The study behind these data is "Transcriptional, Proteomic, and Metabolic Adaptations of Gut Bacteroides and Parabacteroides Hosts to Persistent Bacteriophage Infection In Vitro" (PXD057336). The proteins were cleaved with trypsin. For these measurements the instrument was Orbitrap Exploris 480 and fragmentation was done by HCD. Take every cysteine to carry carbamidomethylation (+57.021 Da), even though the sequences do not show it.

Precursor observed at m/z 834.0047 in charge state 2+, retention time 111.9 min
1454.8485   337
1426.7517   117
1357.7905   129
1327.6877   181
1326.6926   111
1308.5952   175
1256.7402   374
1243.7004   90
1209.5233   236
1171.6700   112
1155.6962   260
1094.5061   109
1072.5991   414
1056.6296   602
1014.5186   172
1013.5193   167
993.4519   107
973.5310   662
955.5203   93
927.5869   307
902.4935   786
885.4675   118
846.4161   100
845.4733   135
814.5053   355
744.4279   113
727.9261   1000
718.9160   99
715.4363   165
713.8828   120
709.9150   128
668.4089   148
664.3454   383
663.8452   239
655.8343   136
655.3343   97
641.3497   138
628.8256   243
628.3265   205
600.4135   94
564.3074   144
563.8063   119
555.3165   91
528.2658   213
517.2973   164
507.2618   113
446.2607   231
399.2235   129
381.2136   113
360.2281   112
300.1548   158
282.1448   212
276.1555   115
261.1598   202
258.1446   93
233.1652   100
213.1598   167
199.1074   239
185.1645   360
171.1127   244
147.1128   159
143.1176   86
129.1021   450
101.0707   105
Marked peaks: 727.9261 = y14^2 | 1056.6296 = y10 | 129.1021 = y1-H2O | 1256.7402 = y12 | 185.1645 = a2 | 814.5053 = y8 | 1454.8485 = y14 | 927.5869 = y9 | 1155.6962 = y11 | 528.2658 = internal-PTTVE | 282.1448 = internal-PTT-H2O | 213.1598 = b2 | 715.4363 = y7 | 147.1128 = y1 | 300.1548 = internal-PTT | 641.3497 = internal-PTTVEI | 1357.7905 = y13 | 399.2235 = internal-PTTV | 718.9160 = y14-H2O^2 | 600.4135 = y6
Best hit: VIPTTVEIVDIAGLVK
ID confidence: 75%
Alternative assignments: IVPTTVEIVDIAGLVK (10%)
The evidence is split between these peptides.